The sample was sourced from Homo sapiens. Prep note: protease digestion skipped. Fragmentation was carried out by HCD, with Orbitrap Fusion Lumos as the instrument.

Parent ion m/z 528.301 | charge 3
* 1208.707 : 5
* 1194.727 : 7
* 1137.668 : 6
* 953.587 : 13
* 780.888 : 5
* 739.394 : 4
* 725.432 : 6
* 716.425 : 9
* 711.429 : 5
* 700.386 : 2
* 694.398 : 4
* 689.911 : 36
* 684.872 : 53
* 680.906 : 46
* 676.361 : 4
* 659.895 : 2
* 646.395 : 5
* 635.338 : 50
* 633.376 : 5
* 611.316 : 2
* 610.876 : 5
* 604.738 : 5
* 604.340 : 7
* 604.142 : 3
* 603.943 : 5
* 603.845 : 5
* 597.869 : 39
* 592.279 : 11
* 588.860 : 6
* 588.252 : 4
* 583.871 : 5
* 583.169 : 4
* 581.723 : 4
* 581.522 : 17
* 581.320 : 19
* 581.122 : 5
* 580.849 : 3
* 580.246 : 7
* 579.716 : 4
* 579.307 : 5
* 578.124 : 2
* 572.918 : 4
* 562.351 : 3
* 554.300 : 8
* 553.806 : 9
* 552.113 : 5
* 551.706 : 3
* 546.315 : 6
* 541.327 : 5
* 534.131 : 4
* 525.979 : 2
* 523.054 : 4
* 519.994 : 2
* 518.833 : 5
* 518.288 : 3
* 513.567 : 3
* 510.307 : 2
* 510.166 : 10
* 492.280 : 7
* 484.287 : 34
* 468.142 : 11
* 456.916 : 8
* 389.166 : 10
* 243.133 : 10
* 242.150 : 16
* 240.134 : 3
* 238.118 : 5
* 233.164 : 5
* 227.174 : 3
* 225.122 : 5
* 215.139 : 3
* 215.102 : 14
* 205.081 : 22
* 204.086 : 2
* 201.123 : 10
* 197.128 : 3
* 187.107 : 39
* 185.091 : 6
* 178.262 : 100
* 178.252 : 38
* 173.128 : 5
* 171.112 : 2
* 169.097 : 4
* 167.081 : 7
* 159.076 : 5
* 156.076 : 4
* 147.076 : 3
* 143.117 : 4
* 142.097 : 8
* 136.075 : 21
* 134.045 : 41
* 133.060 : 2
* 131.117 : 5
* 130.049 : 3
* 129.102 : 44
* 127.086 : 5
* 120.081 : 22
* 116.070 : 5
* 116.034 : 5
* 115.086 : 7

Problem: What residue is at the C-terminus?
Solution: Aspartate, i.e. D.

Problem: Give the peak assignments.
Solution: y1-H2O 116.034 | y1 134.045 | y2 205.081 | b2-NH3 225.122 | b2 242.150 | y4 389.166 | b10++ 518.833 | b11++ 562.351 | b12-H2O++ 588.860 | b12++ 597.869 | b13++ 646.395 | b14-H2O++ 680.906 | b14++ 689.911 | b7-NH3 694.398 | b7 711.429 | b15-H2O++ 716.425 | b15++ 725.432 | b12 1194.727

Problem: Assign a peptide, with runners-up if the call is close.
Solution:
  LQGGAKRVIISAPSAD [98%]

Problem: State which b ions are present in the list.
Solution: b2, b7, b10, b11, b12, b13, b14 and b15.